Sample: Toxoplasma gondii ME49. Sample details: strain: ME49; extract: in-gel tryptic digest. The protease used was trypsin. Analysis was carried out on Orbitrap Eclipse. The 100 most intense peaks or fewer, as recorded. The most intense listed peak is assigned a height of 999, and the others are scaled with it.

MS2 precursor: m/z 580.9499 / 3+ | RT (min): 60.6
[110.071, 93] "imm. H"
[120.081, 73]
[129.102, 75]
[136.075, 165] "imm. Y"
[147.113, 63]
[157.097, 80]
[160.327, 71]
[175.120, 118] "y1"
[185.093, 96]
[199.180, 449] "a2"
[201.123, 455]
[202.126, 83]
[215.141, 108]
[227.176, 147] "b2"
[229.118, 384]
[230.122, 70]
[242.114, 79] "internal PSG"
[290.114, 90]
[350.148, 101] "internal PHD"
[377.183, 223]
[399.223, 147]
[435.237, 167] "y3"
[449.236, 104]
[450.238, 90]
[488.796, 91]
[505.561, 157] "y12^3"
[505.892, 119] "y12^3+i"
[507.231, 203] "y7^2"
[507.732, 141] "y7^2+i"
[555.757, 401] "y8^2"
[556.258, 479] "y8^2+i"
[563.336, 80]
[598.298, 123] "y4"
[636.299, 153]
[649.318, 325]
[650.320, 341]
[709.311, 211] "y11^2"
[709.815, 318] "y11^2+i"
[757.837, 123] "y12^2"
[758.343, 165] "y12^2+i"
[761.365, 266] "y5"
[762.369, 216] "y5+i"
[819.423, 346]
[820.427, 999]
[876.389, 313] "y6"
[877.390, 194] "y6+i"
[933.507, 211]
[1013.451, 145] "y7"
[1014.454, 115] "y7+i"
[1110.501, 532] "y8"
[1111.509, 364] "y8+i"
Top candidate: LLPSGYPHDYYPYR
Match confidence: 99%
Other possibilities: none in contention
PTMs: none; Chemical formula: C84H113N19O22; Mass error: -1.7 ppm; Intensity explained: 55%; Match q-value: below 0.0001; From protein: DnaK family protein (TGME49_226830, S8F106); Protein's organism: Toxoplasma gondii
Probable second peptide in the scan: DLIGIAETGSGK, charge 2, m/z 580.81; its peaks: y1 147.113, b2 229.118, b4 399.223, y5 449.236, y7 649.318, y9 819.423